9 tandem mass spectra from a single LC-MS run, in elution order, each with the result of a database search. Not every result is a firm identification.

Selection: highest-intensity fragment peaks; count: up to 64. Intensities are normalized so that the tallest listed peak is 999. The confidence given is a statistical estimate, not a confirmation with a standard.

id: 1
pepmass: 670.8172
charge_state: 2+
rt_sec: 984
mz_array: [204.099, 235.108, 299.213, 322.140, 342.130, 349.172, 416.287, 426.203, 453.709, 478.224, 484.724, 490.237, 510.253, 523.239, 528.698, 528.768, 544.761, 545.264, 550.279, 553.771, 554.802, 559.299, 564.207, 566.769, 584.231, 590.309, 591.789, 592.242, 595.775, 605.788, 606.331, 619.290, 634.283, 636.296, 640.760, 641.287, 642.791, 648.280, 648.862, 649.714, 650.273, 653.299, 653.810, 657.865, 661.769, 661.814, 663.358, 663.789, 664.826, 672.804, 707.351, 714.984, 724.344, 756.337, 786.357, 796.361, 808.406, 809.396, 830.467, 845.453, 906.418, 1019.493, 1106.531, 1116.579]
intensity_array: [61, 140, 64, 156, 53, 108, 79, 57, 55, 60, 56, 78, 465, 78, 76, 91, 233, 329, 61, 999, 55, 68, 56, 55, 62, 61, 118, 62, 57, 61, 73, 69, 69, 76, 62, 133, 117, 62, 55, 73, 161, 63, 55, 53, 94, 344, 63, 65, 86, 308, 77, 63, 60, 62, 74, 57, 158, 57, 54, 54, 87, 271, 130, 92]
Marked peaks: no ion series assigned
Matches: no reliable match
Neutral mass: 1339.620 Da

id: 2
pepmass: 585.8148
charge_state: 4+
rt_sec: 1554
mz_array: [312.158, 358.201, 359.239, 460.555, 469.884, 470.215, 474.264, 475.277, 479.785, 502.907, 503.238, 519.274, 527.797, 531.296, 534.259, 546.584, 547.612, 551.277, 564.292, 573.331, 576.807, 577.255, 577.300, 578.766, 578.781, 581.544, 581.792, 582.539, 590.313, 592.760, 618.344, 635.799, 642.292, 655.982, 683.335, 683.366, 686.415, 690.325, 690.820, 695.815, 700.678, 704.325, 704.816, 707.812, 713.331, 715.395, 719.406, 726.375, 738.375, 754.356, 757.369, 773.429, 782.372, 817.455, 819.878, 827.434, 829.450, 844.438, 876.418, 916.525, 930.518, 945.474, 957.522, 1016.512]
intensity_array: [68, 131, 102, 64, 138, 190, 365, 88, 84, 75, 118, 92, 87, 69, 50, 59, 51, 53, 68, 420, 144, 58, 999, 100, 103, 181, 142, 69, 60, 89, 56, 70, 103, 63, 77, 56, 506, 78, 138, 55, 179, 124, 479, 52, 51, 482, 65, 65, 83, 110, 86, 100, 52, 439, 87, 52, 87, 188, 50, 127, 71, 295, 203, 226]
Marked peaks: no ion series assigned
Matches: unassigned
Neutral mass: 2339.230 Da

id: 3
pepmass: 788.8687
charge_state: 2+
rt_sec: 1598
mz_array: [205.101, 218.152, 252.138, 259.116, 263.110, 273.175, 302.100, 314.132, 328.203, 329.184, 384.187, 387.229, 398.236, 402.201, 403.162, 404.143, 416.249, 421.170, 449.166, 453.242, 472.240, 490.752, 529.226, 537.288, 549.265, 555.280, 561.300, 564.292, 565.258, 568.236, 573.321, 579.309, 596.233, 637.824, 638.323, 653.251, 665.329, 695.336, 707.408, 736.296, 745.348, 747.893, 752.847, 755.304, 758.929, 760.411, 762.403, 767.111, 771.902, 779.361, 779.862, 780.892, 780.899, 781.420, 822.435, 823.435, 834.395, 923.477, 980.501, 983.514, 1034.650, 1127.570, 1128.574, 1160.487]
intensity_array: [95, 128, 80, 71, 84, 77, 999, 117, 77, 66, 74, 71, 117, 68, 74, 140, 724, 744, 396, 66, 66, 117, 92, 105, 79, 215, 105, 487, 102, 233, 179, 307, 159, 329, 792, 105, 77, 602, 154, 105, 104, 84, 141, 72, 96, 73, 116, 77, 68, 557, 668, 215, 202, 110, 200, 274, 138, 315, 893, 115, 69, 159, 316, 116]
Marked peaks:
579.309,y(5)
707.408,y(6) +K
822.435,y(7) +D
923.477,y(8) +T
980.501,y(9) +G
490.752,y(9)²⁺
1127.570,y(10) +F
564.292,y(10)²⁺
637.824,y(11)²⁺ +F
695.336,y(12)²⁺ +D
752.847,y(13)²⁺ +D
302.100,b(3) +ADD
449.166,b(4) +F
596.233,b(5) +F
653.251,b(6) +G
561.300,y(5)-H2O
453.242,y(8)-H2O²⁺
555.280,y(10)-H2O²⁺
736.296,b(7)-H2O
421.170,a(4)
568.236,a(5)
779.361,precursor-H2O²⁺
779.862,precursor-NH3²⁺
638.323,y(11)²⁺+i
823.435,y(7)+i
1128.574,y(10)+i
Matches:
  ADDFFGTDKFPTSK isolated at M+1: good
Mods: none
Neutral mass: 1575.723 Da (M+1 peak)
Order not fixed by the main ion series: F10-K14

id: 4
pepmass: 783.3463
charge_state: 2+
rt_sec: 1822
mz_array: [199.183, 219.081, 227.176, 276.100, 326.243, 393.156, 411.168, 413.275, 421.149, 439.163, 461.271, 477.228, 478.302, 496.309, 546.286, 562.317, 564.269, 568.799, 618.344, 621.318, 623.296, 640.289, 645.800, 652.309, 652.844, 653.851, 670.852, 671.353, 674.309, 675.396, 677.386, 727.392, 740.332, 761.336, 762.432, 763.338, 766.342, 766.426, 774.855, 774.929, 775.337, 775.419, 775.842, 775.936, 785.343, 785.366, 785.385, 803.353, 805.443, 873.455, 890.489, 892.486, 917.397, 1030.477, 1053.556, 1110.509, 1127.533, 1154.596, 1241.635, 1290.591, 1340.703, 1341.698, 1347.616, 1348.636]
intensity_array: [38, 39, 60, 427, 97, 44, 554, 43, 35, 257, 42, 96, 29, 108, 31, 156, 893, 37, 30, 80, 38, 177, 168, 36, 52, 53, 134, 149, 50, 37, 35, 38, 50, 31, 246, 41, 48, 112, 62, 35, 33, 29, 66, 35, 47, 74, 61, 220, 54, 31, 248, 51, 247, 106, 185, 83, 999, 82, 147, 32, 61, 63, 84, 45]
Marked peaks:
477.228,y(4)
640.289,y(5) +Y
803.353,y(6) +Y
917.397,y(7) +N
1030.477,y(8) +L
1127.533,y(9) +P
564.269,y(9)²⁺
1290.591,y(10) +Y
645.800,y(10)²⁺
1347.616,y(11) +G
674.309,y(11)²⁺
219.081,b(2) +SM
276.100,b(3) +G
439.163,b(4) +Y
763.338,b(7) +PLN
785.343,y(6)-H2O
1110.509,y(9)-NH3
421.149,b(4)-H2O
411.168,a(4)
766.342,int. PLNYYD
Matches:
  SMGYPLNYYDNTK: firm
Mods: none
Precursor error: -5.6 ppm
Neutral mass: 1564.678 Da
Order not fixed by the main ion series: S1-M2, D10-K13
Probable co-eluting peptide: IIVSTYQSITGTGVK (2+), giving b(2) 227.176, b(3) 326.243, b(4) 413.275, y(5) 461.271, y(6) 562.317, y(7) 675.396, b(6) 677.386, y(8) 762.432, b(7) 805.443, y(9) 890.489, y(10) 1053.556, y(11) 1154.596, y(12) 1241.635, y(13) 1340.703

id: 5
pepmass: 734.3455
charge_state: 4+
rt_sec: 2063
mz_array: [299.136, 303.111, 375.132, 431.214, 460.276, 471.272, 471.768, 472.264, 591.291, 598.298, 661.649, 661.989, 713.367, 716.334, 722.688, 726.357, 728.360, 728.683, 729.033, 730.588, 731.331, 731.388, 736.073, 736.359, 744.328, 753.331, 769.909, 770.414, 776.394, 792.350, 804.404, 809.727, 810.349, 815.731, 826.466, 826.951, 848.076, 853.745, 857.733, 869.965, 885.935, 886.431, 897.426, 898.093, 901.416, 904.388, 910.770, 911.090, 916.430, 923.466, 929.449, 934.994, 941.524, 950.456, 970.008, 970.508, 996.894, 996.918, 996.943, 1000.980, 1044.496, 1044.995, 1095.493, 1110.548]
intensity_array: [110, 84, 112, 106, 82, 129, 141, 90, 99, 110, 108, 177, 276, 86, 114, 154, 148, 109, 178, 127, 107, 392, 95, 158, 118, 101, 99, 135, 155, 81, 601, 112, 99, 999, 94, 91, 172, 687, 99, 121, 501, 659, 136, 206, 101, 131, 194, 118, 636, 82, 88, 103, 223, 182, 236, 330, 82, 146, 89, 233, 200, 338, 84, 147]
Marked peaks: no ion series assigned
Matches: no peptide assigned
Neutral mass: 2933.353 Da

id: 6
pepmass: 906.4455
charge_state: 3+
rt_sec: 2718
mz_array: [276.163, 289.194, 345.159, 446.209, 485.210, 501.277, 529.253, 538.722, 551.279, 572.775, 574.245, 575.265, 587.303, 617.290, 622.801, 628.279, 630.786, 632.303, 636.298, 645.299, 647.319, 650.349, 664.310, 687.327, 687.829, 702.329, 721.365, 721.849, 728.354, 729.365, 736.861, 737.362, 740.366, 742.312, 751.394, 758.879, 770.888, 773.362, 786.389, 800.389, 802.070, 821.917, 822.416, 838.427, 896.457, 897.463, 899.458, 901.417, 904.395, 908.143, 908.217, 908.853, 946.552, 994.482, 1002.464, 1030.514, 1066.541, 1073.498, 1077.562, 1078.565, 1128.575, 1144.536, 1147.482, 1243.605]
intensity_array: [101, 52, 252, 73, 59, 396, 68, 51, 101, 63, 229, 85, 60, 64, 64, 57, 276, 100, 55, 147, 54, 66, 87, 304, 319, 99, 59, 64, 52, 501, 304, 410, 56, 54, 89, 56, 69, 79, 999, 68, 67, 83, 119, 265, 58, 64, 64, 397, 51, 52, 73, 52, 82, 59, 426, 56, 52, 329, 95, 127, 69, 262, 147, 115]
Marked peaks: no ion series assigned
Matches: unidentified
Neutral mass: 2716.315 Da
Some peaks fit a peptide that may have been co-isolated: NMVTGAAQMDGAILVVAATDGPMPQTR (3+), giving b(3) 345.159, b(4) 446.209, y(4) 501.277, b(7) 645.299, b(8) 773.362, y(7) 786.389, y(8) 901.417, y(9) 1002.464, y(10) 1073.498, y(11) 1144.536, b(12) 1147.482, y(12) 1243.605

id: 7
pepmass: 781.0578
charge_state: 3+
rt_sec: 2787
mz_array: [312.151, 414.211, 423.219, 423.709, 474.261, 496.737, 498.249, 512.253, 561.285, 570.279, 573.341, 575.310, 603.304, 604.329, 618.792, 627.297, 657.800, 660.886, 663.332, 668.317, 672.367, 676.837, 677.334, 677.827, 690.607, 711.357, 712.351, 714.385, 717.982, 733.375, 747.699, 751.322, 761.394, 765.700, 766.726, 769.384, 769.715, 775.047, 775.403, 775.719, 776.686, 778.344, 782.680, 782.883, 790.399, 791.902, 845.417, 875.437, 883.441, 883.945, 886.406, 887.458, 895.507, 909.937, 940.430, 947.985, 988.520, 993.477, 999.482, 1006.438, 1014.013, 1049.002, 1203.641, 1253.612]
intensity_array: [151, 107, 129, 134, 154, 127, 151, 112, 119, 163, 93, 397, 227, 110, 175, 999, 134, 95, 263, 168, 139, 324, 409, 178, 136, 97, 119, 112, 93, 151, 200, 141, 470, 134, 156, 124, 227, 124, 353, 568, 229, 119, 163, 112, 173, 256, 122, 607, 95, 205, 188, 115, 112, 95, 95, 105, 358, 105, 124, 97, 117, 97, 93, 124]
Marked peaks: no ion series assigned
Matches: unknown
Neutral mass: 2340.152 Da

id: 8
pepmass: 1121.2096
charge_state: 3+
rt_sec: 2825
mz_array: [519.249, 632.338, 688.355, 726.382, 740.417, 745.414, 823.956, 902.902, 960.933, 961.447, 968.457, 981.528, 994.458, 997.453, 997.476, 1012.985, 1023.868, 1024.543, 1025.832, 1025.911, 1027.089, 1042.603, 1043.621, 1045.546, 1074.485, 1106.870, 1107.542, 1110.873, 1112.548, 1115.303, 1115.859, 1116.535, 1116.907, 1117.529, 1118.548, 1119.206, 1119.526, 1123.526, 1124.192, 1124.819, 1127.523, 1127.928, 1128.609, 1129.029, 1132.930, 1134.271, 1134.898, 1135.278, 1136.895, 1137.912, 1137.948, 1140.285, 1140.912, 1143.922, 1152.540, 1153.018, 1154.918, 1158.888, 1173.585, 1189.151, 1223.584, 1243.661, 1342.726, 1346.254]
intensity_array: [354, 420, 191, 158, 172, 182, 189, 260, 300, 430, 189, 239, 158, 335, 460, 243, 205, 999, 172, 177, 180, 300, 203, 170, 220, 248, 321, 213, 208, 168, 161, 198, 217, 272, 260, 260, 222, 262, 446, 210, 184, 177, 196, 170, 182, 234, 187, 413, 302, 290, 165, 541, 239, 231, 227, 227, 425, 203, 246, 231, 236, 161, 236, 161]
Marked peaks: no ion series assigned
Matches: unknown
Neutral mass: 3360.607 Da

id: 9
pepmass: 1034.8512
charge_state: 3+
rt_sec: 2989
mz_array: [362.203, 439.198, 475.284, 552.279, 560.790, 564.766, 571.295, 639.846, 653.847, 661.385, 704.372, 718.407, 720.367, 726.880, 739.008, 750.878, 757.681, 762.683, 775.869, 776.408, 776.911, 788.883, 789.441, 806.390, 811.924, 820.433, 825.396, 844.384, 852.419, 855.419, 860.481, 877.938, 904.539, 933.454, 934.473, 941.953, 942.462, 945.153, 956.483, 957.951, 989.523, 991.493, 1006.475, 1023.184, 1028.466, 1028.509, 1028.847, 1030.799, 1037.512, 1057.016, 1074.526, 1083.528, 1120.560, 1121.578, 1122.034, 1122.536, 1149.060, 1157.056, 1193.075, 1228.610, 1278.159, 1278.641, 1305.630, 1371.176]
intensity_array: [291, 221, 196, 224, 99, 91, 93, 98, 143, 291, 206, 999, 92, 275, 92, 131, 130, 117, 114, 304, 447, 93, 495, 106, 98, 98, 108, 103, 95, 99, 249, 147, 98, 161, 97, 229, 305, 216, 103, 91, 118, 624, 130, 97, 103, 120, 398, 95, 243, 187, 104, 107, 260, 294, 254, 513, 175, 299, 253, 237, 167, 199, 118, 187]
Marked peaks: no ion series assigned
Matches: not identified
Neutral mass: 3101.532 Da
Some peaks fit a peptide that may have been co-isolated: QIHGLELIASENFVSDEVMEAAGSVLTNK (3+), giving y(3) 362.203, y(6) 661.385, y(7) 718.407, y(8) 789.441, y(9) 860.481, y(10) 989.523, y(11) 1120.560

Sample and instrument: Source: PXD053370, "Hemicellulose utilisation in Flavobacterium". The sample was prepared from Flavobacterium sp. F52. The sample: material: whole cells; medium: minimal A medium with glucose. Proteolysis was carried out with trypsin. The instrument in this experiment was Orbitrap Fusion.